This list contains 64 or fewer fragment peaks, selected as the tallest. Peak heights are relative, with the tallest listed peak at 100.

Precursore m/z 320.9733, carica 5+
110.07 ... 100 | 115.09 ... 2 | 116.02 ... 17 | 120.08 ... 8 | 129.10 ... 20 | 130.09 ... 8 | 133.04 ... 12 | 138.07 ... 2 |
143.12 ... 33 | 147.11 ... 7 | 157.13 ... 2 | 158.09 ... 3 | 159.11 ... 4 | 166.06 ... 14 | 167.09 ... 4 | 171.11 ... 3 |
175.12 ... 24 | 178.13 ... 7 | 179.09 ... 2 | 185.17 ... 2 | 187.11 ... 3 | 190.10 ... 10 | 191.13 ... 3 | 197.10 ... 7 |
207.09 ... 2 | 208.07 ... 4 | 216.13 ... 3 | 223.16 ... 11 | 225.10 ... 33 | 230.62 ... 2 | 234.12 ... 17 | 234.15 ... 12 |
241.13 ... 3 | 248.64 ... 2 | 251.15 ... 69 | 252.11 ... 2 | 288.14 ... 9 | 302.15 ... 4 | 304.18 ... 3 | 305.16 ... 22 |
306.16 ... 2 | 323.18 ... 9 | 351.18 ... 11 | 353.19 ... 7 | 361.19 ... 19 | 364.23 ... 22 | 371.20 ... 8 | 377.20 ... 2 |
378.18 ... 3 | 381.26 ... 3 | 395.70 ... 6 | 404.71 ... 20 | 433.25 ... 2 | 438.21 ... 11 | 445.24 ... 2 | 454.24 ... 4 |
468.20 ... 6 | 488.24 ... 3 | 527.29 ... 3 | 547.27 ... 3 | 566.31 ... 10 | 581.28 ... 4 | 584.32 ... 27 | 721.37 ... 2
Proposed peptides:
1. LHLC(cam)GLVSHGGVHSK: 99%
Elemental formula: C69H113N23O19S; Calculated mass: 1599.8304 Da; Precursor error: -0.2 ppm; Cleavages seen: 11 of 14; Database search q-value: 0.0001; Precursor neutral mass: 1599.830 Da
Matched peaks: H immonium (110.07) | y1-H2O (129.10) | y1-NH3 (130.09) | C(cam) immonium (133.04) | internal-GL-CO (143.12) | y1 (147.11) | internal-VS-CO (159.11) | internal-GL (171.11) | internal-VS (187.11) | internal-SH-CO (197.10) | internal-SH-H2O (207.09) | y2-H2O (216.13) | a2 (223.16) | internal-SH (225.10) | y2 (234.15) | y7³⁺ (241.13) | b2 (251.15) | internal-HGG (252.11) | internal-HGGV (351.18) | y3-H2O (353.19) | y7²⁺ (361.19) | b3 (364.23) | y3 (371.20) | y8-H2O²⁺ (395.70) | y8²⁺ (404.71) | y9-H2O²⁺ (445.24) | y9²⁺ (454.24) | internal-HLC(cam)G (468.20) | y5 (527.29) | y6-H2O (566.31) | b5 (581.28) | y6 (584.32) | y7 (721.37)

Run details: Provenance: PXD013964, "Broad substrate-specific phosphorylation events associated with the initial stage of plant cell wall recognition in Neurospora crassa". Sample source (organism): Neurospora crassa. Experimental condition: strain: FGSC 2489; genotype: wild type; medium: Vogel's salts, pre-grown on 2% sucrose; treatment: D-xylose; dose: 2 mM; time: 2 minute. The digesting enzyme was trypsin. Data acquired on Q Exactive.